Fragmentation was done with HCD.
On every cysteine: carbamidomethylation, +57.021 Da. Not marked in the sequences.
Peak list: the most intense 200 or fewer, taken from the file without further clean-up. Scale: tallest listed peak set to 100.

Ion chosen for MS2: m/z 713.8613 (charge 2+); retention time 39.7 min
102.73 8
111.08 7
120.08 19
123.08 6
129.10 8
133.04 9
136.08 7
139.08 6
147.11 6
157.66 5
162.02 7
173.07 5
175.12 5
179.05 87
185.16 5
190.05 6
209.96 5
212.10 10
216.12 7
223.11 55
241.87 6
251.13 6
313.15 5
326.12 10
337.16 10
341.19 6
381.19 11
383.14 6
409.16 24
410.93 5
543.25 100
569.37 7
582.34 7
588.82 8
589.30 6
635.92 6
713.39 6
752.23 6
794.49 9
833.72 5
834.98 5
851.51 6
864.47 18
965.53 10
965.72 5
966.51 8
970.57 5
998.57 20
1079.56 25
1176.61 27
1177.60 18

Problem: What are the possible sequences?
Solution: SYPNTLRLVGFC
Conf.: very strong

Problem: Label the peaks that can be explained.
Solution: 120.08 is Imm-F, 133.04 is Imm-C(cam), 136.08 is Imm-Y, 179.05 is y1, 212.10 is internal-PN, 223.11 is a2, 313.15 is internal-PNT, 326.12 is y2, 383.14 is y3, 588.82 is y10^2+, 864.47 is y7, 965.53 is y8, 1079.56 is y9, 1176.61 is y10

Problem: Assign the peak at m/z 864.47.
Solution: m/z 864.47, ion y7, the last 7 residues (LRLVGFC), charge 1+.

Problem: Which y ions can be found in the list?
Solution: y1, y2, y3, y7, y8, y9 and y10.

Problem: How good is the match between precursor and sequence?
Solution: m/z calculated: 713.8610. Resulting error: +0.4 ppm.

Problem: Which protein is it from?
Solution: Tektin-3 (TEKT3, Q9BXF9), residues 479 to 490.